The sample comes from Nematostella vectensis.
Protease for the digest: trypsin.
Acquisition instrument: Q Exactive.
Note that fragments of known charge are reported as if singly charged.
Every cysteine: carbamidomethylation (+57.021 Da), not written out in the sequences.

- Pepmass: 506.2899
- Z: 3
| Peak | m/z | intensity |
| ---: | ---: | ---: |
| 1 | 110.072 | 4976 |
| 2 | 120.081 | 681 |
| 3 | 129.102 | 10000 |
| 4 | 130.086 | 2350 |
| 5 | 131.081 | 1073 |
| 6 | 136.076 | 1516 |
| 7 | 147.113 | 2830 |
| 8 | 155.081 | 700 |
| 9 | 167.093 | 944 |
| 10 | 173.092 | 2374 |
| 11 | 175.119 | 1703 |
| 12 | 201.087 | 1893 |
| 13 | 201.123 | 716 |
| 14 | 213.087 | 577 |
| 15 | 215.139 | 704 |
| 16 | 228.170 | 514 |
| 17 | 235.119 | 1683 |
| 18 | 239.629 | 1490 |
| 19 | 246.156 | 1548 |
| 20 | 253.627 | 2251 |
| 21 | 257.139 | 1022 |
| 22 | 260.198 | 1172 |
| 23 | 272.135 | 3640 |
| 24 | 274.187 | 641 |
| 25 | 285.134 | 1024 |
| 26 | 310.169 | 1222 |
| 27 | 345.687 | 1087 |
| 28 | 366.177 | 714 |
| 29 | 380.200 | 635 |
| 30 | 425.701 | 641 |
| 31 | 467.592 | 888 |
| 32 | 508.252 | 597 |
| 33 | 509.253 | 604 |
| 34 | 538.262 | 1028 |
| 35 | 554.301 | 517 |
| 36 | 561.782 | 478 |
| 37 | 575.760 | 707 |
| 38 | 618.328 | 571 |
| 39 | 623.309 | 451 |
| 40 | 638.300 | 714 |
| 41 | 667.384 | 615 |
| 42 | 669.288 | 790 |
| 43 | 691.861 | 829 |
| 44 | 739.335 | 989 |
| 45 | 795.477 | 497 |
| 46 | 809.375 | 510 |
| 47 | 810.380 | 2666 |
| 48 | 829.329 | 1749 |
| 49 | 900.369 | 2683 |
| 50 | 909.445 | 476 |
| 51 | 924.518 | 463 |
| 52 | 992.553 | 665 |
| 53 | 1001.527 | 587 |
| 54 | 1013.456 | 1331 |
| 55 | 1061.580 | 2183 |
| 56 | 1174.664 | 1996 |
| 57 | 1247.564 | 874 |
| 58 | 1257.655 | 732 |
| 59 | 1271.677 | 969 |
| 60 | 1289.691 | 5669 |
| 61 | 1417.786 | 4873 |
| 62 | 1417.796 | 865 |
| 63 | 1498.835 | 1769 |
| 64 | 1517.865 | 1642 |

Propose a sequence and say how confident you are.
VKDIHEKIMYIK - 0.99

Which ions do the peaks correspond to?
147.113 y1
260.198 y2
554.301 y4
667.384 y5
795.477 y6
924.518 y7
1061.580 y8
1174.664 y9
1289.691 y10
1417.786 y11
228.170 b2
1257.655 b10
129.102 y1-H2O
130.086 y1-NH3
1271.677 y10-H2O
366.177 int DIH
110.072 H immonium
136.076 Y immonium